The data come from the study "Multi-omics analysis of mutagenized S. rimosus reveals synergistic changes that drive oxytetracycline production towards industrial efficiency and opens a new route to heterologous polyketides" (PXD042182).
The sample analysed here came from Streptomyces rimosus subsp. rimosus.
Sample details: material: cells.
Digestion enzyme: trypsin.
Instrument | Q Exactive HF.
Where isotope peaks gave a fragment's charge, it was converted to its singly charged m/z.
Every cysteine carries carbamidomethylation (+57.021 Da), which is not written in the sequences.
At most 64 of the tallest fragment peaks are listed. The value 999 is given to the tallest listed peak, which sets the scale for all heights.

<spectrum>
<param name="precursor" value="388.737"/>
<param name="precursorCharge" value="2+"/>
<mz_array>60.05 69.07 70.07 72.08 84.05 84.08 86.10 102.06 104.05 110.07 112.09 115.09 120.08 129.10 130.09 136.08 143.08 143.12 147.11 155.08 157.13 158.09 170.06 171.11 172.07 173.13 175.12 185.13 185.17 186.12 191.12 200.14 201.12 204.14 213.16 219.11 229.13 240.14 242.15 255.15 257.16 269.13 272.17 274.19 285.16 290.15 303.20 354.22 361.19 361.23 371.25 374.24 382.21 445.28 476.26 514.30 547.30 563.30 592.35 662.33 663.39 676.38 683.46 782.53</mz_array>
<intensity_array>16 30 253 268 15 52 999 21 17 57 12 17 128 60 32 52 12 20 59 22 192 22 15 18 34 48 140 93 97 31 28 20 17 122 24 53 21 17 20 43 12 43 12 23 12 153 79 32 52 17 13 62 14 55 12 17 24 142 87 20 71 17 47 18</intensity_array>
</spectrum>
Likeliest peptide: IAFAAVGK
Match probability: 0.99
Intensity explained: 65%
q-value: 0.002
Source protein: Proteasome subunit alpha (prcA, A0ABY3ZA89)
Residues: 60-67
Neutral mass: 775.459 Da
Order taken from the database: none
Ion assignments:
- 147.11: y1
- 204.14: y2
- 303.20: y3
- 374.24: y4
- 445.28: y5
- 592.35: y6
- 663.39: y7
- 185.13: b2
- 129.10: y1-H2O
- 130.09: y1-NH3
- 186.12: y2-H2O
- 157.13: a2
- 115.09: int AA-CO
- 143.08: int AA
- 143.12: int AV-CO
- 171.11: int AV
- 191.12: int AF-CO
- 219.11: int AF
- 242.15: int AAV
- 290.15: int AFA
- 361.19: int AFAA
- 72.08: imm(V)
- 84.08: imm(K-NH3)
- 86.10: imm(L/I)
- 120.08: imm(F)